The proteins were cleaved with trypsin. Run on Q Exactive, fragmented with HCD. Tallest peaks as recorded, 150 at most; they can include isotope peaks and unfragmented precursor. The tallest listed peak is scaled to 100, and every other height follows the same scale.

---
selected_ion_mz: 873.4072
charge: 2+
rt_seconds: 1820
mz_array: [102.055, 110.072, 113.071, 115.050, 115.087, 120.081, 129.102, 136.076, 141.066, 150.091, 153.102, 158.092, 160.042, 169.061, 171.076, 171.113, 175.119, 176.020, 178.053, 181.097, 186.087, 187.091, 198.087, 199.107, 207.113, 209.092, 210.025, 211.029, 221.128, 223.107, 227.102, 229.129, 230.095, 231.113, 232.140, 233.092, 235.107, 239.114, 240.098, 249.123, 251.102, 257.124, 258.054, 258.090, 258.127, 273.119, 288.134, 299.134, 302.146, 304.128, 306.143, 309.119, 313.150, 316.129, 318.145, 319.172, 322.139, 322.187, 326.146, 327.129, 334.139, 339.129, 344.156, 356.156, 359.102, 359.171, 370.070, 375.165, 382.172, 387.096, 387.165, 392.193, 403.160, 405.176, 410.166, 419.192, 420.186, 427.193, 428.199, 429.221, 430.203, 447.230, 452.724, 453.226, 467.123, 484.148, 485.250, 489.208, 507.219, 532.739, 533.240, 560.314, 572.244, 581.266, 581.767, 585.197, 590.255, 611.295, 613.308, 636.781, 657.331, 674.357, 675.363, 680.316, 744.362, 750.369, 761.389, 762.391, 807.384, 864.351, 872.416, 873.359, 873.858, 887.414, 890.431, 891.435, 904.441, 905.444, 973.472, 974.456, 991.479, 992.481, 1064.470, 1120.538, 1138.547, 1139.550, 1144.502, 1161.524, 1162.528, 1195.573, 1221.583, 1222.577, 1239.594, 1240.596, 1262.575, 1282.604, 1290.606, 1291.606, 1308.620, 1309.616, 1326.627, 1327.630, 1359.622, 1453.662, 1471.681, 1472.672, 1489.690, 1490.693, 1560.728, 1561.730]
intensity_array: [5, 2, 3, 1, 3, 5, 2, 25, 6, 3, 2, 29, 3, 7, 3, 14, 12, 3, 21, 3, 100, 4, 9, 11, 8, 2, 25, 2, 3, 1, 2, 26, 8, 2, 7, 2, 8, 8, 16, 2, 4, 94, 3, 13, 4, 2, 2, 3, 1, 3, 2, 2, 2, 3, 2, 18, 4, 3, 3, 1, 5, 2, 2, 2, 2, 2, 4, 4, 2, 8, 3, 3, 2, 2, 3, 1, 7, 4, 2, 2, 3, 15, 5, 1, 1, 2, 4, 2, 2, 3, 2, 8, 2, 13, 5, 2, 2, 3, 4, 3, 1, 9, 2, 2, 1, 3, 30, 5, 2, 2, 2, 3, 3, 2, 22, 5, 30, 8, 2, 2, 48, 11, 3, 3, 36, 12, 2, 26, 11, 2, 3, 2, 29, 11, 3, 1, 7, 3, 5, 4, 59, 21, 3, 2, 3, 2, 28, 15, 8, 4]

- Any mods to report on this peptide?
  No modifications to list.

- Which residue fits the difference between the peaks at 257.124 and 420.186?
  Observed 163.062, residue mass 163.063, matched to tyrosine (Y).

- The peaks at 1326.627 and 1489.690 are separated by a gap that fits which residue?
  The gap is 163.063, which matches tyrosine (Y), residue mass 163.063.

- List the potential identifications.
  NAAYSTFTESNIQSGR - 99%

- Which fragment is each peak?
  102.06 [immonium E] | 120.08 [immonium F] | 136.08 [immonium Y] | 158.09 [a2] | 169.06 [b2-17] | 175.12 [y1] | 186.09 [b2] | 187.09 [b2 13C] | 207.11 [internal AY-28] | 221.13 [internal TF-28] | 223.11 [internal YS-28] | 229.13 [a3] | 231.11 [internal TF-18] | 232.14 [y2] | 233.09 [internal YS-18] | 235.11 [internal AY] | 239.11 [b3-18] | 240.10 [b3-17] | 249.12 [internal TF] | 251.10 [internal YS] | 257.12 [b3] | 258.13 [b3 13C] | 273.12 [internal QSG] | 302.15 [y3-17] | 304.13 [internal AYS-18] | 306.14 [internal AAY] | 319.17 [y3] | 322.14 [internal AYS] | 392.19 [a4] | 403.16 [b4-17] | 420.19 [b4] | 429.22 [y4-18] | 430.20 [y4-17] | 447.23 [y4] | 489.21 [b5-18] | 507.22 [b5] | 560.31 [y5] | 590.26 [b6-18] | 611.30 [y11-18^2] | 657.33 [y6-17] | 674.36 [y6] | 675.36 [y6 13C] | 744.36 [y7-17] | 761.39 [y7] | 762.39 [y7 13C] | 807.38 [y15-18^2] | 890.43 [y8] | 891.44 [y8 13C] | 973.47 [y9-18] | 974.46 [y9-17] | 991.48 [y9] | 992.48 [y9 13C] | 1120.54 [y10-18] | 1138.55 [y10] | 1139.55 [y10 13C] | 1221.58 [y11-18] | 1222.58 [y11-18 13C] | 1239.59 [y11] | 1240.60 [y11 13C] | 1308.62 [y12-18] | 1309.62 [y12-18 13C] | 1326.63 [y12] | 1327.63 [y12 13C] | 1471.68 [y13-18] | 1472.67 [y13-18 13C] | 1489.69 [y13] | 1490.69 [y13 13C] | 1560.73 [y14] | 1561.73 [y14 13C]

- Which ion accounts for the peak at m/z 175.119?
  At m/z 175.119 the ion is y1, which denotes the last residue (R), charge 1+.

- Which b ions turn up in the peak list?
  b2, b3, b4 and b5.